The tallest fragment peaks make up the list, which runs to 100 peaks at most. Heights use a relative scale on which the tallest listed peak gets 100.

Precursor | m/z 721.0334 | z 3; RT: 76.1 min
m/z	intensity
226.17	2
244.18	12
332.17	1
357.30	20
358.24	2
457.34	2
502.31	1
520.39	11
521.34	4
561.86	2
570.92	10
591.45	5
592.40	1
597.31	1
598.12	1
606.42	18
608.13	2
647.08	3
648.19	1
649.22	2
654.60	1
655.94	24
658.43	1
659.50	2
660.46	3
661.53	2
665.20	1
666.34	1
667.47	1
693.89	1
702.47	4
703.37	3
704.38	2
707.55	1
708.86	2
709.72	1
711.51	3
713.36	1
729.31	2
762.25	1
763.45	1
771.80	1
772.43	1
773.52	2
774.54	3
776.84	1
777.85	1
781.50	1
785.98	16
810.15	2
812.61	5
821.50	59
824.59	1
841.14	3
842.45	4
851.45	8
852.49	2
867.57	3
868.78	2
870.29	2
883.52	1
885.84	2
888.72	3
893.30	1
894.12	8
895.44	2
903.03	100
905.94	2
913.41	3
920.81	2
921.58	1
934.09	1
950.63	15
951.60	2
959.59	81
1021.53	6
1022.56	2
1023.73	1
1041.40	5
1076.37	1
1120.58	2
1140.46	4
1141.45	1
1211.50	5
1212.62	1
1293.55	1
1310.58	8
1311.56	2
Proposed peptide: QDLADGELAQVAVMEAYLPK, probability 0.99
Mods: none
Molecular formula: C95H153N23O32S
Explained intensity: 84%
Bond coverage: 11 of 19
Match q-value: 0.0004
Labelled peaks: 357.30 y3+, 520.39 y4+, 591.45 y5+, 851.45 y7+, 1021.53 y9+, 660.46 y12++, 810.15 y15++, 867.57 y16++, 842.45 b8+, 913.41 b9+, 1041.40 b10+, 1140.46 b11+, 570.92 b11++, 1211.50 b12+, 606.42 b12++, 1310.58 b13+, 655.94 b13++, 785.98 b15++, 821.50 b16++, 702.47 y6-H2O+, 647.08 b13-H2O++, 812.61 b16-H2O++, 244.18 y2+ or b2+, 894.12 b17-H2O++ or y17-H2O++, 903.03 y17++ or b17++, 950.63 y8+ or b18-H2O++, 959.59 y18++ or b18++, 358.24 y3+ isotope, 592.40 y5+ isotope, 852.49 y7+ isotope, 1022.56 y9+ isotope, 1141.45 b11+ isotope, 1212.62 b12+ isotope, 1311.56 b13+ isotope

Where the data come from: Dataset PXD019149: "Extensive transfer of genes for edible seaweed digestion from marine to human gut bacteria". The biological material was derived from Bacteroides thetaiotaomicron. Recorded for this sample: strain: 3731. The peptides result from digestion with trypsin. Measured on LTQ Orbitrap Classic (CID). The fragment scans are low resolution (about ±0.5 m/z).